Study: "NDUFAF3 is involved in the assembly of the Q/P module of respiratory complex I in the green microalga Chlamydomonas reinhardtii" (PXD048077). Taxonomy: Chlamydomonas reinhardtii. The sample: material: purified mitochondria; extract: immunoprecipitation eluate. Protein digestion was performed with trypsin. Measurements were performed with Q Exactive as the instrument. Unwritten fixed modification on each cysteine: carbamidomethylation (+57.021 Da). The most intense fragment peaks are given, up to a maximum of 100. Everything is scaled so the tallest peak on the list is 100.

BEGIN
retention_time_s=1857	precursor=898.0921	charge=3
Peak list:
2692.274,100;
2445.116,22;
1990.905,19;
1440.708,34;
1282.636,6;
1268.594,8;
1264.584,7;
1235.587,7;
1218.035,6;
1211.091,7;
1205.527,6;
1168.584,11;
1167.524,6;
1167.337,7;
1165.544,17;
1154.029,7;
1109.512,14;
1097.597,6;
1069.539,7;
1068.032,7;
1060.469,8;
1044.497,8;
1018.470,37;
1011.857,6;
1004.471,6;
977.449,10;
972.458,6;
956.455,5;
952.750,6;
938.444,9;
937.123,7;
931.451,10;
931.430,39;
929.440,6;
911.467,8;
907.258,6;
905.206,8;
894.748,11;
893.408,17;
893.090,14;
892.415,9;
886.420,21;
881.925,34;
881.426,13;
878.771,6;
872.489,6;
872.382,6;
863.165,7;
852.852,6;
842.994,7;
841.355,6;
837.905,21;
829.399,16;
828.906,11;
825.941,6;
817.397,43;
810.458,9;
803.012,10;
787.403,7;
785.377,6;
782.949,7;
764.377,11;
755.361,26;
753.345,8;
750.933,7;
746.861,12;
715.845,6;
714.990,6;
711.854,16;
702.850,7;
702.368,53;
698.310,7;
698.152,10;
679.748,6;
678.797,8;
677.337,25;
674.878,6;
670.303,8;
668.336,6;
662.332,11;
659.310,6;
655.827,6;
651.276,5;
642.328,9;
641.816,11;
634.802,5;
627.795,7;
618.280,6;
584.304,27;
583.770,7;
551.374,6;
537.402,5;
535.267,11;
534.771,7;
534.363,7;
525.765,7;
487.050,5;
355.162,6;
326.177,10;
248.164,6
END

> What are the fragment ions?
248.164: y2 +TK
702.368: y6
817.397: y7 +D
931.430: y8 +N
1018.470: y9 +S
1165.544: y10 +F
670.303: y12(2+) +SS
810.458: b8
534.771: b10(2+) +EE
584.304: b11(2+) +V
1282.636: b12 +D
641.816: b12(2+)
677.337: b13(2+) +A
1440.708: b14 +S
764.377: b15(2+) +S
837.905: b16(2+) +F
881.426: b17(2+) +S
938.444: b18(2+) +N
1990.905: b19 +D
1044.497: b20(2+) +P
2445.116: b23 +EDL
618.280: y11-17(2+)
1109.512: y20-17(2+)
525.765: b10-18(2+)
668.336: b13-18(2+)
711.854: b14-18(2+)
755.361: b15-18(2+)
828.906: b16-18(2+)
829.399: b16-17(2+)
929.440: b18-18(2+)
1264.584: b24-18(2+)
892.415: parent-17(3+)
2692.274: parent

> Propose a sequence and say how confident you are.
LDGTARPVEEVDASSFSNDPEDLTK
Estimated confidence: 0.99